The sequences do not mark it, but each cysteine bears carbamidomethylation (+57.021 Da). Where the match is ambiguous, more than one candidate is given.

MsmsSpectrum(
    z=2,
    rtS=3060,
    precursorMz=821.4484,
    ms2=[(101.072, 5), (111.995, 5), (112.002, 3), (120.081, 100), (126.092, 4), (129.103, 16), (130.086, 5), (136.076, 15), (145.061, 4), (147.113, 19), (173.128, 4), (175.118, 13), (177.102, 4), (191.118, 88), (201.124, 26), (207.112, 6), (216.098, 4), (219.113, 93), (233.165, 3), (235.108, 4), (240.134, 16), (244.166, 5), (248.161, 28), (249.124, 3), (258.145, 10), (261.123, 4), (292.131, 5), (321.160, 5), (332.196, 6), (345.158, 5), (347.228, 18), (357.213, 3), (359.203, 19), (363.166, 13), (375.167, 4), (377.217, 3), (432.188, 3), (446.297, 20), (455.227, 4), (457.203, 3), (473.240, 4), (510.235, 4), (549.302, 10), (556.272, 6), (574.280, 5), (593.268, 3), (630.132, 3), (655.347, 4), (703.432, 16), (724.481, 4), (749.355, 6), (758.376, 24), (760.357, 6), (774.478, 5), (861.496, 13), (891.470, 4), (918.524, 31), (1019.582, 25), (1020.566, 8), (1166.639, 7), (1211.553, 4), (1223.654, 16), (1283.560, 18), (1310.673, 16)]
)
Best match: AFISGFTGSAGTVVVTK
Match probability: 0.99
Other possibilities: none close
Chemical formula: C75H120N18O23 | Precursor mass error: +3.0 ppm | Share of listed intensity explained: 73% | Bonds covered: 13 of 16 | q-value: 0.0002 | Observed mass: 1640.882 Da
Assigned peaks:
120.08,F immonium
129.10,y1-H2O+
130.09,y1-NH3+
145.06,SG internal
147.11,y1+
173.13,IS-CO internal
191.12,a2+
201.12,IS internal
216.10,GSA internal
219.11,b2+
240.13,ISG-H2O internal
248.16,y2+
249.12,FT internal
258.15,ISG internal
292.13,SGF internal
332.20,b3+
347.23,y3+
357.21,GTVV internal
363.17,GFTG internal
446.30,y4+
703.43,y7+
774.48,y8+
861.50,y9+
918.52,y10+
1019.58,y11+
1166.64,y12+
1223.65,y13+
1310.67,y14+

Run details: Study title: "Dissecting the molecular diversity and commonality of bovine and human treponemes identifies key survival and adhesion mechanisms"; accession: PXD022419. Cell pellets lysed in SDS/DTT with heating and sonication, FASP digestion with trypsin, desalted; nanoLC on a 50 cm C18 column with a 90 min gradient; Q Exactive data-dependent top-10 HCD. Recorded for this sample: organism: Treponema pedis; material: cell pellet. Proteolysis: trypsin. Mass spectrometer used: Q Exactive.